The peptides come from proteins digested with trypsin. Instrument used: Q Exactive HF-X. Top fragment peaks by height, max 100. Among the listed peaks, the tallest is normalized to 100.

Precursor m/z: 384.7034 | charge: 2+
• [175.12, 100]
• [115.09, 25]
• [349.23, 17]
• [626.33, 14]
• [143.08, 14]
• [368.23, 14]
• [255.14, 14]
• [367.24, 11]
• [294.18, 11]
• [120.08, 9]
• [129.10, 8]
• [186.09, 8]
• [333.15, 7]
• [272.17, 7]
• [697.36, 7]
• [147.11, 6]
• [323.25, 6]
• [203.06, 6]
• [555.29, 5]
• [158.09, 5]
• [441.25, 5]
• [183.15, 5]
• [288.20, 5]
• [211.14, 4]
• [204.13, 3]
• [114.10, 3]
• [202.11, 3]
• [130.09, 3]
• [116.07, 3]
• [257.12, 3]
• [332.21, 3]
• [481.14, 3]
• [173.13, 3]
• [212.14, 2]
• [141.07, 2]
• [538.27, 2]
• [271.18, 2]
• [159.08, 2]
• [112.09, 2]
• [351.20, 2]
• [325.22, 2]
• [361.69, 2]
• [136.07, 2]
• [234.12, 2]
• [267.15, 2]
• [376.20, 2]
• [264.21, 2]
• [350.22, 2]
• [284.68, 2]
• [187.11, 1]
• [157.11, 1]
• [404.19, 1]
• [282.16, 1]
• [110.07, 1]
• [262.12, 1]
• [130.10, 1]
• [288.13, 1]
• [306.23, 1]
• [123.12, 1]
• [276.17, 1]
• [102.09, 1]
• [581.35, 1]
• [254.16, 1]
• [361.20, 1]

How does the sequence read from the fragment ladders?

The precursor at m/z 384.7034 with charge 2+ has a neutral mass of 767.392 Da.

y series read C-terminus first; origin at water plus a proton (19.018):
y1 175.12: +156.10 = R
y2 272.17: +97.05 = P
y 555.29: +283.12 = a mass that would fit P + W
y 626.33: +71.04 = A
y 697.36: +71.03 = A
From the final y ion to the whole peptide (MH+): 71.04 = A

Result: AAA[gap 283.12]PR, incomplete where a mass is shown.

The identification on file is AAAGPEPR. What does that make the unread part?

GPE accounts for the 283.12 gap (calc. 283.117).
Its calculated mass is 767.393 Da, and the precursor gives 767.392.

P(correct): 0.98
Assignments: immonium R-NH3 (112.09), a2+ (115.09), b2+ (143.08), y1-H2O+ (157.11), y1-NH3+ (158.09), y1+ (175.12), y2-H2O+ (254.16), y2-NH3+ (255.14), y2+ (272.17), precursor-NH3++ (376.20), y5-NH3+ (538.27), y5+ (555.29), y6+ (626.33), y7+ (697.36)